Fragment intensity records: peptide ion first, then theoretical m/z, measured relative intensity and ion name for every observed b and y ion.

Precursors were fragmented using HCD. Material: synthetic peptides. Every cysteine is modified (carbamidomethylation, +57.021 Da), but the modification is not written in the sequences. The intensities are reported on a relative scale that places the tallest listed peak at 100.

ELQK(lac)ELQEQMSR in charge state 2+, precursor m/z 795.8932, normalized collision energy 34
175.1190 [18] [y1];
243.1339 [7] [b2];
262.1510 [19] [y2];
371.1925 [14] [b3];
393.1915 [20] [y3];
521.2501 [26] [y4];
571.3086 [12] [b4];
610.8006 [1] [y9++];
650.2927 [40] [y5];
665.3214 [3] [b10++];
700.3512 [5] [b5];
778.3512 [62] [y6];
813.4352 [2] [b6];
891.4353 [81] [y7];
941.4938 [2] [b7];
1020.4778 [100] [y8];
1070.5364 [2] [b8];
1220.5940 [68] [y9];
1348.6526 [15] [y10]

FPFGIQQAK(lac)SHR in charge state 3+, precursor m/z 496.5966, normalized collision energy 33
156.5926 [4] [y2++];
175.1190 [76] [y1];
200.1086 [5] [y3++];
245.1284 [46] [b2];
300.1666 [12] [y4++];
312.1779 [31] [y2];
335.6852 [12] [y5++];
399.2099 [100] [y3];
449.2183 [13] [b4];
463.7438 [18] [y7++];
520.2858 [8] [y8++];
548.7965 [49] [y9++];
562.3024 [19] [b5];
599.3260 [94] [y4];
622.3307 [58] [y10++];
670.3631 [95] [y5];
670.8571 [22] [y11++];
690.3610 [16] [b6];
798.4217 [66] [y6];
926.4802 [52] [y7];
1096.5858 [22] [y9];
1243.6542 [6] [y10]

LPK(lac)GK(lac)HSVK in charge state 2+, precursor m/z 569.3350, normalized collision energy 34
147.1128 [12] [y1];
211.1441 [3] [b2];
246.1812 [3] [y2];
333.2133 [7] [y3];
403.2320 [3] [b6++];
411.2602 [8] [b3];
446.7480 [3] [b7++];
464.2665 [7] [y7++];
470.2722 [4] [y4];
512.7929 [100] [y8++];
727.4097 [22] [y6];
805.4567 [2] [b6];
927.5258 [22] [y7];
1024.5786 [9] [y8]

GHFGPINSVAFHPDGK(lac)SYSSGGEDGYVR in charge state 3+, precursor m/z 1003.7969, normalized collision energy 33
175.1190 [12] [y1];
195.0876 [100] [b2];
342.1561 [42] [b3];
399.1775 [11] [b4];
494.2722 [42] [y4];
609.2991 [7] [y5];
609.3143 [7] [b6];
852.3846 [7] [y8];
873.3843 [5] [y16++];
909.4577 [3] [b9];
939.4166 [9] [y9];
980.4948 [5] [b10];
992.4710 [14] [b18++];
1026.4487 [14] [y10];
1050.9666 [6] [y19++];
1127.5632 [13] [b11];
1189.5120 [11] [y11];
1201.0382 [4] [y22++];
1201.0458 [4] [b23++];
1264.6222 [7] [b12];
1276.5441 [18] [y12];
1306.1066 [6] [y24++];
1334.6173 [16] [y25++];
1408.1515 [11] [y26++];
1476.6602 [3] [y13];
1476.6810 [3] [y27++];
1533.6816 [19] [y14];
1648.7085 [3] [y15];
1745.7614 [40] [y16];
1882.8202 [5] [y17]

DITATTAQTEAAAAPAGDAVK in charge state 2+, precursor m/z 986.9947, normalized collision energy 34
147.1128 [8] [y1];
229.1183 [17] [b2];
246.1812 [4] [y2];
317.2183 [8] [y3];
330.1660 [16] [b3];
401.2031 [5] [b4];
432.2453 [3] [y4];
489.2667 [13] [y5];
502.2508 [8] [b5];
603.2985 [3] [b6];
657.3566 [100] [y7];
674.3356 [3] [b7];
728.3937 [38] [y8];
799.4308 [22] [y9];
870.4680 [18] [y10];
941.5051 [17] [y11];
1070.5476 [14] [y12];
1171.5953 [25] [y13];
1299.6539 [7] [y14];
1370.6910 [7] [y15];
1471.7388 [7] [y16];
1572.7864 [3] [y17];
1643.8235 [2] [y18]

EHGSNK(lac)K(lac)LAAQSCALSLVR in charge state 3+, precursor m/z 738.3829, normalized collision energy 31
175.1190 [67] [y1];
267.1088 [17] [b2];
274.1874 [33] [y2];
324.1302 [5] [b3];
363.1643 [4] [b6++];
387.2714 [33] [y3];
463.2223 [100] [b7++];
474.3035 [91] [y4];
519.7643 [73] [b8++];
525.2052 [17] [b5];
555.2829 [25] [b9++];
587.3875 [85] [y5];
590.8015 [30] [b10++];
654.8307 [10] [b11++];
658.4246 [87] [y6];
698.3468 [11] [b12++];
725.3213 [83] [b6];
913.9387 [4] [b16++];
925.4374 [84] [b7];
1038.5215 [76] [b8];
1104.5830 [3] [y10];
1109.5586 [54] [b9];
1175.6201 [3] [y11];
1180.5957 [40] [b10];
1308.6543 [11] [b11];
1395.6863 [2] [b12]

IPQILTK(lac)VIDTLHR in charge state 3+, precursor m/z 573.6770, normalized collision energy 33
156.5926 [3] [y2++];
175.1190 [26] [y1];
211.1441 [6] [b2];
312.1779 [14] [y2];
321.1719 [7] [y5++];
339.2027 [31] [b3];
377.7140 [11] [y6++];
425.2619 [10] [y3];
452.2867 [29] [b4];
526.3096 [47] [y4];
527.3062 [10] [y8++];
565.3708 [12] [b5];
577.8300 [6] [y9++];
641.3365 [100] [y5];
666.4185 [9] [b6];
690.9141 [5] [y11++];
754.4206 [90] [y6];
853.4890 [37] [y7];
866.5346 [12] [b7];
965.6030 [7] [b8];
1053.6051 [8] [y8];
1154.6528 [10] [y9];
1267.7368 [11] [y10];
1380.8209 [5] [y11]

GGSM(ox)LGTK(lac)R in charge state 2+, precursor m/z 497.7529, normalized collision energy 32
115.0502 [3] [b2];
175.1190 [14] [y1];
202.0822 [12] [b3];
267.1557 [1] [y4++];
323.6978 [1] [y5++];
349.1176 [10] [b4];
375.2350 [7] [y2];
397.2155 [7] [y6++];
440.7315 [5] [y7++];
462.2017 [5] [b5];
476.2827 [14] [y3];
519.2231 [1] [b6];
533.3042 [100] [y4];
646.3882 [59] [y5];
793.4236 [6] [y6];
820.3869 [1] [b8];
880.4557 [2] [y7];
937.4772 [1] [y8]

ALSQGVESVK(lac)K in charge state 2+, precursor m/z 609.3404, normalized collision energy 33
147.1128 [17] [y1];
185.1284 [42] [b2];
272.1605 [9] [b3];
347.2289 [49] [y2];
400.2191 [1] [b4];
446.2973 [12] [y3];
457.2405 [2] [b5];
473.7638 [3] [y8++];
517.2798 [3] [y9++];
533.3293 [31] [y4];
556.3090 [2] [b6];
662.3719 [42] [y5];
761.4404 [17] [y6];
818.4618 [100] [y7];
946.5204 [10] [y8];
1033.5524 [64] [y9];
1146.6365 [1] [y10]

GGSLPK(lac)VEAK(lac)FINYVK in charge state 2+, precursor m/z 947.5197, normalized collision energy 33
147.1128 [46] [y1];
202.0822 [57] [b3];
315.1663 [33] [b4];
409.2445 [43] [y3];
523.2875 [45] [y4];
790.4401 [69] [y12++];
1054.5931 [39] [y8];
1111.5994 [35] [b10];
1183.6357 [87] [y9];
1282.7042 [46] [y10];
1579.8730 [100] [y12]